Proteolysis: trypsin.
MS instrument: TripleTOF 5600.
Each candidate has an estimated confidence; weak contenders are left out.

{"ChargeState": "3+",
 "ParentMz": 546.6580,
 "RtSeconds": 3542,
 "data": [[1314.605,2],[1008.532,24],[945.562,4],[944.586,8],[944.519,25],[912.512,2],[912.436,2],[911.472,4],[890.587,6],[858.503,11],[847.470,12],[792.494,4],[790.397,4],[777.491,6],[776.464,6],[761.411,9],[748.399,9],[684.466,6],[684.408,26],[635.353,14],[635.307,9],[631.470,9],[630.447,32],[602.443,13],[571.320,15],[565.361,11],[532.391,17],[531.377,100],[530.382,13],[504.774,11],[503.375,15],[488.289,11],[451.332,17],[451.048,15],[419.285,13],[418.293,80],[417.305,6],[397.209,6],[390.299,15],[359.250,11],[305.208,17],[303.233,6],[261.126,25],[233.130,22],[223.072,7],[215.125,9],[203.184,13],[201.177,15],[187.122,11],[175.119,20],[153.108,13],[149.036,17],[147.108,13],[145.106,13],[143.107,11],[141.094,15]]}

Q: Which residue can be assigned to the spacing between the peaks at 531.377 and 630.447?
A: The difference is 99.070, which corresponds to valine (V), residue mass 99.068.

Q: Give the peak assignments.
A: 531.377 = b2, 418.293 = b1, 630.447 = b3, 944.519 = y8-CH4SO, 1008.532 = y8, 175.119 = y1, 390.299 = a1, 571.320 = y5-CH4SO, 602.443 = a3, 847.470 = y7-CH4SO, 488.289 = y4, 635.307 = y5, 748.399 = y6, 911.472 = y7

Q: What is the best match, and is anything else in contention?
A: [iTRAQ8plex]-LLVPYLM[Oxidation]EAIR
Est. probability: 0.99
Alternatives: none in contention

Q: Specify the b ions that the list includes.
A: b1, b2 and b3.

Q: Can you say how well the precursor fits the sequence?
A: Theoretical m/z 546.6582; mass error -0.4 ppm.